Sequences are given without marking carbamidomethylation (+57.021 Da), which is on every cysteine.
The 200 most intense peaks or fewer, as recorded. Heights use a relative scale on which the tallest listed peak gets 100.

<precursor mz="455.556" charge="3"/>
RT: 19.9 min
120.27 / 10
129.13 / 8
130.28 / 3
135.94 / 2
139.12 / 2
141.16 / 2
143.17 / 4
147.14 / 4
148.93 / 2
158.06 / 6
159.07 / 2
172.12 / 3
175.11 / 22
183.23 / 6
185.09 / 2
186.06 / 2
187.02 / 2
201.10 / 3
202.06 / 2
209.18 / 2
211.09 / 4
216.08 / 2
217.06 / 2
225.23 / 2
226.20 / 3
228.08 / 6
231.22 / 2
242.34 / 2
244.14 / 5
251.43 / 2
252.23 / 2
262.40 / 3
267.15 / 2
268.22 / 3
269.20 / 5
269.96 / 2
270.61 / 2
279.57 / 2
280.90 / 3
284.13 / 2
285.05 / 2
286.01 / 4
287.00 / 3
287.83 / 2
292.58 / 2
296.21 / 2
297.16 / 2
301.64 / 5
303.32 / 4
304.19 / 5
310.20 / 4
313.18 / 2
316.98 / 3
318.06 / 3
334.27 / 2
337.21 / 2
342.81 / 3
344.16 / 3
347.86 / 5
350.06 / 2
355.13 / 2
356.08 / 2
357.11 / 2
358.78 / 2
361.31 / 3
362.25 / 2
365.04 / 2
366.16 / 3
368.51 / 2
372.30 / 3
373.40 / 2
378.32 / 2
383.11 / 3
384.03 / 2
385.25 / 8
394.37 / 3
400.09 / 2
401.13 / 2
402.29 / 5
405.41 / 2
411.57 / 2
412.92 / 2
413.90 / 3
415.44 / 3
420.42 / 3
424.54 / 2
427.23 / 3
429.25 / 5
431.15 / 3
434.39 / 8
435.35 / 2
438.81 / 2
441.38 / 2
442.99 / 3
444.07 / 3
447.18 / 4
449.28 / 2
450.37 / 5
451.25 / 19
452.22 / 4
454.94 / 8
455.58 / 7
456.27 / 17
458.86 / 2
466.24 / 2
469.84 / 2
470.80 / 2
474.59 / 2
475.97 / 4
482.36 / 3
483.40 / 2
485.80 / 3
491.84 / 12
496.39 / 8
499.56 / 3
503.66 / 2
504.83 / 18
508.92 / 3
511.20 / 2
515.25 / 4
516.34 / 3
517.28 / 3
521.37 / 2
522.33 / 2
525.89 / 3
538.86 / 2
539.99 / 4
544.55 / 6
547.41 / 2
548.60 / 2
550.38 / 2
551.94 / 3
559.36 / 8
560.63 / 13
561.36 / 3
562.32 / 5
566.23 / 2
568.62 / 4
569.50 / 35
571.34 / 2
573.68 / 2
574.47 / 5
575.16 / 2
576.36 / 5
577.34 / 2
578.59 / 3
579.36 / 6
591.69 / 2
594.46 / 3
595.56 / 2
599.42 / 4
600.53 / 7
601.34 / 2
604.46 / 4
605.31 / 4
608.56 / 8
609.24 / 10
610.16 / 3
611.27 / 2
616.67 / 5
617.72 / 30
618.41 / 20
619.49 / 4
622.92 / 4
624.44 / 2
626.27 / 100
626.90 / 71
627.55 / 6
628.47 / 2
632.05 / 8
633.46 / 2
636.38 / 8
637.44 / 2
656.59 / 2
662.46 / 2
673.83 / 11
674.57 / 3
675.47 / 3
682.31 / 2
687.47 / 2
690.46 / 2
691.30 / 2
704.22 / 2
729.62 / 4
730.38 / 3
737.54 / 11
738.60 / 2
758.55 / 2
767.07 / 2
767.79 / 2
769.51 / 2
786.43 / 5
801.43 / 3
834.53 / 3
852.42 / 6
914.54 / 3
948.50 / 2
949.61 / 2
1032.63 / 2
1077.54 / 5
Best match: INERDTGQFER (99%)
Modified residues: none
Chemical formula: C56H89N19O21
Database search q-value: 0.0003
Ion assignments:
* 120.27 = imm F
* 175.11 = y1
* 228.08 = b2
* 304.19 = y2
* 434.39 = y3-NH3
* 435.35 = y3-NH3 isotope
* 451.25 = y3
* 452.22 = y3 isotope
* 496.39 = b4-NH3 or y8-NH3++
* 504.83 = y8++
* 560.63 = y9-H2O++ or y9-NH3++
* 569.50 = y9++
* 579.36 = y4
* 617.72 = y10-H2O++ or y10-NH3++
* 626.27 = y10++
* 636.38 = y5
* 637.44 = y5 isotope
* 737.54 = y6
* 738.60 = y6 isotope
* 786.43 = b7
* 852.42 = y7
* 914.54 = b8

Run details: The sample was taken from Methylorubrum extorquens PA1. Sample details: strain: PA1; material: bacterial cells. Protease: trypsin. Instrument: Orbitrap Fusion; fragmentation: HCD. Fragments were measured at unit resolution, so match them within 0.5 m/z.